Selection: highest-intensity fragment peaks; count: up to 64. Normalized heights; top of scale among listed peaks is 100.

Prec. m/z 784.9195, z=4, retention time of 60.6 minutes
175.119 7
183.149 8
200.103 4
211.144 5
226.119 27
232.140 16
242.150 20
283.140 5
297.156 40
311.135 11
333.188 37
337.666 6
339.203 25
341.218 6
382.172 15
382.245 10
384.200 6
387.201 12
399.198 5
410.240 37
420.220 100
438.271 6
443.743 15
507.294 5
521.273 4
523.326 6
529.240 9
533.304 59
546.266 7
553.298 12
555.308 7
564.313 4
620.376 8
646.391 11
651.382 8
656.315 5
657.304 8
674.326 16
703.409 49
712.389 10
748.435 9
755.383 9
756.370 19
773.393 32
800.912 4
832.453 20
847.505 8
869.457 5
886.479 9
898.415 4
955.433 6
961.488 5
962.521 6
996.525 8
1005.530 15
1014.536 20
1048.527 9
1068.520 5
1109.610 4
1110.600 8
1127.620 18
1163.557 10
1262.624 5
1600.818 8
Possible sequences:
* QAGAAFQVLQLPQALPIQVDSEEGLLSTGR (prob. 0.99)
Modified residues: none
Molecular formula: C138H226N38O45
Calculated monoisotopic mass: 3135.6564 Da
Mass error: -2.4 ppm
Organism: Homo sapiens
Measured neutral mass: 3135.649 Da
Matched peaks: 175.119: y1 | 183.149: LP-CO internal | 200.103: b2 | 211.144: LP internal | 226.119: PQ internal | 232.140: y2 | 242.150: LQ internal | 297.156: PQA internal | 311.135: b4-NH3 | 333.188: y3 | 339.203: QLP internal | 341.218: QVL internal | 382.172: b5-NH3 | 399.198: b5 | 410.240: LPQA internal | 420.220: y4 | 438.271: PIQV internal | 507.294: PQALP internal | 529.240: b6-NH3 | 533.304: y5 | 546.266: b6 | 553.298: PIQVD internal | 620.376: PQALPI internal | 646.391: y6 | 656.315: b7-H2O | 657.304: b7-NH3 | 674.326: b7 | 703.409: y7 | 755.383: b8-H2O | 756.370: b8-NH3 | 773.393: b8 | 800.912: y15++ | 832.453: y8 | 869.457: b9-NH3 | 886.479: b9 | 961.488: y9 | 996.525: b10-H2O | 1005.530: y19++ | 1014.536: b10 | 1048.527: y10 | 1109.610: b11-H2O | 1110.600: b11-NH3 | 1127.620: b11 | 1163.557: y11 | 1262.624: y12 | 1600.818: y15

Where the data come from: Organism(s): Homo sapiens. Protein digestion was performed with trypsin. Tandem mass spectra were obtained by HCD.